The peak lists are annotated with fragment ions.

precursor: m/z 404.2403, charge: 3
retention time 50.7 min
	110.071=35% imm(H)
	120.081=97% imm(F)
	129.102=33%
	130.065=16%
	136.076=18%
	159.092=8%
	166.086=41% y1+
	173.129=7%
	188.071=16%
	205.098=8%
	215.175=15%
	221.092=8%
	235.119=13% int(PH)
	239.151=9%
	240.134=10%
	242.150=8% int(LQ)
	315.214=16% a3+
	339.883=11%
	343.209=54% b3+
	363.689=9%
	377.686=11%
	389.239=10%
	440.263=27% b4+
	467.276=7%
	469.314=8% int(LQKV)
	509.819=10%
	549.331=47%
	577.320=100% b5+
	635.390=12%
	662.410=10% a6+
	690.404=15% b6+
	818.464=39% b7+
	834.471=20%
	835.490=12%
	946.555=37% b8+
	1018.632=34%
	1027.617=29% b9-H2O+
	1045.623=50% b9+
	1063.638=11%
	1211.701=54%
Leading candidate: RSVPHLQKVF (0.99)
Modifications: none
Formula: C56H91N17O13
Theoretical neutral mass: 1209.6982 Da
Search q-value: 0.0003
Neutral mass: 1209.699 Da
Residues the ladder does not order: R1-V3

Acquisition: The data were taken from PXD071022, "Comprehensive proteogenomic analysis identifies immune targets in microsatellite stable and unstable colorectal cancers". The biological source of the sample is Homo sapiens. Experimental condition: material: primary tumor tissue (colon); clinical group: colorectal adenocarcinoma; extract: HLA class I peptides (W6/32 immunoprecipitation). The samples were not digested with a protease. The instrument in this experiment was Orbitrap Ascend.